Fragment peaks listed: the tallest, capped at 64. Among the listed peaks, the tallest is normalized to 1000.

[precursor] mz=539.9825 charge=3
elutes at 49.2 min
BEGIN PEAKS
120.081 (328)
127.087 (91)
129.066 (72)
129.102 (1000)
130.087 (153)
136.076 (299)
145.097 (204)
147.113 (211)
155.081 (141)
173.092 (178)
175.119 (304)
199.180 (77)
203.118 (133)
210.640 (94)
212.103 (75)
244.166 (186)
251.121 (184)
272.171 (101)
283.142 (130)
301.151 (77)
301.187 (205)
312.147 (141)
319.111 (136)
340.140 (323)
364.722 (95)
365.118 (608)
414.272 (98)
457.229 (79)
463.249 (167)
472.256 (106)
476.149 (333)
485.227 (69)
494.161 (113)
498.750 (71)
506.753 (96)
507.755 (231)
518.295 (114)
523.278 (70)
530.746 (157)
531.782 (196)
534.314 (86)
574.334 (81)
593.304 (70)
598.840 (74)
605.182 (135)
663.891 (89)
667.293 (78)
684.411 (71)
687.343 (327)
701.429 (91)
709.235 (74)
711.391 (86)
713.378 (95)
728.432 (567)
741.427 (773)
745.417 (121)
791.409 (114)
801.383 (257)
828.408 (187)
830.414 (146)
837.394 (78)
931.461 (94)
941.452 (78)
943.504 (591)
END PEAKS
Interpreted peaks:
728.432 y6
175.119 y1
136.076 imm. Y
745.417 y12^2
518.295 y4
364.722 y6^2
663.891 y11^2
598.840 y10-NH3^2
Possible sequences:
- KYIQQTKPLTLER [moderate]
Neutral mass: 1616.926 Da

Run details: Material from Homo sapiens was analysed. Whole cell lysates pulled down with anti-Flag affinity gel; eluates run on SDS-PAGE, Coomassie-stained, all bands excised and in-gel digested; LC-MS/MS on Q Exactive HF; proteins searched against human UniProt at 1% FDR. Sample conditions: material: cells; extract: anti-Flag immunoprecipitation. The protease used was trypsin. The fragmentation method was HCD, and the measurements were made on Q Exactive HF.